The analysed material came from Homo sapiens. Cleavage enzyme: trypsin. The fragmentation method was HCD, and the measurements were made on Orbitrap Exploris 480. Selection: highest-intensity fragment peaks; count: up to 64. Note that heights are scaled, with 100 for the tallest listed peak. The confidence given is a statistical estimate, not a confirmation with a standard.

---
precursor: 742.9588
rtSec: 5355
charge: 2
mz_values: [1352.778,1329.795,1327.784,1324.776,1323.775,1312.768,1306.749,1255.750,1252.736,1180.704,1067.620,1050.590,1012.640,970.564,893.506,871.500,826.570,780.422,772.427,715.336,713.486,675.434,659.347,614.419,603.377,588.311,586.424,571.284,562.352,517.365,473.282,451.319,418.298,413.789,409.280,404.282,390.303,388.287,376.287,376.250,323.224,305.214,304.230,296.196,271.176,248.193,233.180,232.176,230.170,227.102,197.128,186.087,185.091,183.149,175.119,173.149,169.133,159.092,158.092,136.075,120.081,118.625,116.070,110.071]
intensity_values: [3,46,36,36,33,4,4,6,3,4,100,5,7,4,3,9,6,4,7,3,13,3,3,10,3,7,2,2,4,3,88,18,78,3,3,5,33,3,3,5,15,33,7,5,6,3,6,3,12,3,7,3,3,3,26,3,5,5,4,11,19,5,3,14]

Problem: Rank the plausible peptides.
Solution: (+304.21)-LPVVLAN(+0.98)GQIR
How sure: firm, 99%

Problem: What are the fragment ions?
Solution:
| m/z | ion |
|---|---|
| 158.092 | y1-NH3 |
| 169.133 | internal PV-CO |
| 175.119 | y1 |
| 186.087 | internal GQ |
| 197.128 | internal PV |
| 271.176 | y2-NH3 |
| 296.196 | internal PVV |
| 305.214 | cleaved tag |
| 390.303 | a1 |
| 409.280 | internal PVVL |
| 418.298 | b1 |
| 473.282 | y4 |
| 571.284 | y5-NH3 |
| 586.424 | a3 |
| 588.311 | y5 |
| 614.419 | b3 |
| 659.347 | y6 |
| 713.486 | b4 |
| 772.427 | y7 |
| 826.570 | b5 |
| 871.500 | y8 |
| 970.564 | y9 |
| 1012.640 | b7 |
| 1050.590 | y10-NH3 |
| 1067.620 | y10 |

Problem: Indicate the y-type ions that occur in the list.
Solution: y1, y4, y5, y6, y7, y8, y9 and y10.

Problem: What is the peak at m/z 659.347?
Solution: m/z 659.347 is due to y6, that is, the last 6 residues (ANGQIR), charge 1+.

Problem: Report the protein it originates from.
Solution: IgGFc-binding protein (FCGBP, Q9Y6R7), residues 1338 to 1348.